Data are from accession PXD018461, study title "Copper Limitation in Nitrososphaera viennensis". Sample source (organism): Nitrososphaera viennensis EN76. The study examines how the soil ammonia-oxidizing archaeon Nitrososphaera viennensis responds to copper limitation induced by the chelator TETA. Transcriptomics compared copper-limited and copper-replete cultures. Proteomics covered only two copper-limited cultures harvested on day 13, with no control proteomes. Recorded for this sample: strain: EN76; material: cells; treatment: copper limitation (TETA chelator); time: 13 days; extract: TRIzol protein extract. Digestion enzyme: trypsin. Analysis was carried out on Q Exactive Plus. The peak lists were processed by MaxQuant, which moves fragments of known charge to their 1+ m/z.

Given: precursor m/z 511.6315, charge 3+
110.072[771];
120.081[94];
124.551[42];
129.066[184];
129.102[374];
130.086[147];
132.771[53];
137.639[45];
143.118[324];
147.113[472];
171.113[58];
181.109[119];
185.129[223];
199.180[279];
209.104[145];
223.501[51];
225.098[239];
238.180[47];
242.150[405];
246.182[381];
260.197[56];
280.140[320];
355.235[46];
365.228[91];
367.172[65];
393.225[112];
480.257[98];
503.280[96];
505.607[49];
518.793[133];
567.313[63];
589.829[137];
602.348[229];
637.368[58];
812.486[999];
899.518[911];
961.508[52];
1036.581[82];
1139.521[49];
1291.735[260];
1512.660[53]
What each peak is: {"Imm-H": 110.072, "b2": 129.066, "y1-H2O": 129.102, "y1-NH3": 130.086, "GI-CO internal": 143.118, "y1": 147.113, "GI internal": 171.113, "AH-CO internal": 181.109, "IA internal": 185.129, "AH internal": 209.104, "HS internal": 225.098, "b3": 242.150, "y2": 246.182, "AAH internal": 280.140, "b4": 355.235, "AAHS internal": 367.172, "IAAH internal": 393.225, "y4": 503.280, "y9^2": 518.793, "PIVQE internal": 567.313, "y11^2": 589.829, "y5": 602.348, "y12-H2O^2": 637.368, "y7": 812.486, "y8": 899.518, "y9": 1036.581, "y12": 1291.735}
Top candidate: AGIIAAHSPIVQEVK - 99%
Modified residues: none; Monoisotopic mass: 1531.8722 Da; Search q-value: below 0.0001; Protein: Phosphoribosylformylglycinamidine synthase subunit PurQ (purQ, A0A060HGZ6); Position in protein: 59-73; Taxon: Nitrososphaera viennensis; Order taken from the database: A1-G2, P9-I10, Q12-E13